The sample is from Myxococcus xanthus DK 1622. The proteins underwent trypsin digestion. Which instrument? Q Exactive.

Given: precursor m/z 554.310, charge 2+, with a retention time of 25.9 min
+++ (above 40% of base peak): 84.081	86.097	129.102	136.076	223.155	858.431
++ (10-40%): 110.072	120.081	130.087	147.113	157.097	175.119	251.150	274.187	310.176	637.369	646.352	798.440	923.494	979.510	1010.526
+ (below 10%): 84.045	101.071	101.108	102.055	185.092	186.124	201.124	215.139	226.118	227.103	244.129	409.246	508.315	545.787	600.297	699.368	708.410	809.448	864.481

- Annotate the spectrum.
  147.113 -> y1, 310.176 -> y2, 409.246 -> y3, 508.315 -> y4, 864.481 -> y7, 979.510 -> y8, 244.129 -> b2, 600.297 -> b5, 699.368 -> b6, 798.440 -> b7, 129.102 -> y1-H2O, 130.087 -> y1-NH3, 226.118 -> b2-H2O, 227.103 -> b2-NH3, 101.108 -> a1, 545.787 -> prec-NH3++, 84.045 -> Imm-Q-NH3, 84.081 -> Imm-K-NH3, 86.097 -> Imm-L/I, 101.071 -> Imm-Q, 136.076 -> Imm-Y

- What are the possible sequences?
  KDLQDVVYK - probable